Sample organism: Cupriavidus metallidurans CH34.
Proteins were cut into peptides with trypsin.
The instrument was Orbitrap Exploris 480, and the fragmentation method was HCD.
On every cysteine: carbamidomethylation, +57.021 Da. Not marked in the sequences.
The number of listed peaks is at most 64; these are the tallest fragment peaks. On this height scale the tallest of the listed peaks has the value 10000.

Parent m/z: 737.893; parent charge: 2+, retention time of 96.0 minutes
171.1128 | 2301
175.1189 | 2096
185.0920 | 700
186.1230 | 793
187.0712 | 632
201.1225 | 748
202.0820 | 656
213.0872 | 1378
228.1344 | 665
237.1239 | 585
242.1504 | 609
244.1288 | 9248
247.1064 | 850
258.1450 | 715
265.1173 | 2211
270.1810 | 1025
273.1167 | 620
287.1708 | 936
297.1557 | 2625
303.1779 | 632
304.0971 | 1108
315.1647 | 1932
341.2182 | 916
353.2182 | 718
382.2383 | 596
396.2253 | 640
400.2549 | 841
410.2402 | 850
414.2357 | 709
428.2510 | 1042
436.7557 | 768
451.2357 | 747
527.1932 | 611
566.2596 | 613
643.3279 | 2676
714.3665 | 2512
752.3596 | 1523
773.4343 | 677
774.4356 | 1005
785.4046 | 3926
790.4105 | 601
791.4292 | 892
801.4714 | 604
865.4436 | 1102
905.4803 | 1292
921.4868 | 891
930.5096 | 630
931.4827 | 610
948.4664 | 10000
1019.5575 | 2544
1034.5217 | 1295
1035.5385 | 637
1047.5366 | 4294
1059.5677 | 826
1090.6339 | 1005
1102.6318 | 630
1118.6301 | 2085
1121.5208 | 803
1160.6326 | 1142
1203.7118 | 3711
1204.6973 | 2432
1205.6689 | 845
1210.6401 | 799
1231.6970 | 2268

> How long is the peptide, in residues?
A total of 15 residues.

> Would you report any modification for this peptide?
No, nothing to report.

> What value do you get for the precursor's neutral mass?
1473.771 Da, calculated as (m/z − 1.00728) × 2.

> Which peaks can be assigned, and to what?
y9 = 948.4664, y10 = 1047.5366, y8 = 785.4046, y6 = 643.3279, b4-H2O = 297.1557, y7 = 714.3665, b2 = 171.1128, y1 = 175.1189, b4 = 315.1647, y11 = 1160.6326, b5 = 428.2510, a4 = 287.1708, b5-H2O = 410.2402, a5 = 400.2549, internal GSL = 258.1450, b3 = 228.1344, internal GGS = 202.0820, y3 = 303.1779

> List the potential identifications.
LGGSLVYAAGPWGAR - very high

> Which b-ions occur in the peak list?
b2, b3, b4 and b5.

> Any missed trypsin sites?
Zero.